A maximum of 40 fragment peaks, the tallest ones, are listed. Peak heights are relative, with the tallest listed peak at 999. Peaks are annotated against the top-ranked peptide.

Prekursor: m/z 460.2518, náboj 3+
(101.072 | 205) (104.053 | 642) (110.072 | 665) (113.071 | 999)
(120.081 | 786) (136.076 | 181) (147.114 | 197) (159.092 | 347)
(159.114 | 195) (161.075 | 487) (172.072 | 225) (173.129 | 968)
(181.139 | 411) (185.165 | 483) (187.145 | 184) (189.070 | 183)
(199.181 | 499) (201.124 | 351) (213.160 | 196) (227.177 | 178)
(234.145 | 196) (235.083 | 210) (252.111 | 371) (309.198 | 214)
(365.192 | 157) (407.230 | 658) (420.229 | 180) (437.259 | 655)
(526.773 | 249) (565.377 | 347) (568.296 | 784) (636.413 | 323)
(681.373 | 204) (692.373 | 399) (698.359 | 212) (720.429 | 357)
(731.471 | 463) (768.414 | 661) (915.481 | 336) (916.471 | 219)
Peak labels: imm Q at 101.07 | imm M at 104.05 | imm H at 110.07 | imm F at 120.08 | int. SI-CO at 173.13 | y1 at 181.14 | a2 at 185.17 | int. SI at 201.12 | b2 at 213.16 | int. NH at 252.11 | y2 at 309.20 | int. LNH at 365.19 | y3-NH3 at 420.23 | y3 at 437.26 | y8++ at 526.77 | y4 at 568.30 | y5 at 681.37 | b6 at 698.36 | y6 at 768.41 | y7 at 915.48
Sequences that fit:
1. VLNHFSIMQQR(+6) 99%
Modified residues: a heavy SILAC label on R11
Monoisotopic mass: 1377.7283 Da
Precursor mass error: +3.8 ppm
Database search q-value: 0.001
Taxon: Homo sapiens
Observed mass: 1377.734 Da
Order not fixed by the main ion series: V1-L2

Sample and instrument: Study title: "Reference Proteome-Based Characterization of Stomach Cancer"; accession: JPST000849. The sample is from Homo sapiens. The digesting enzyme was trypsin. MS instrument: Q Exactive | fragmentation: HCD.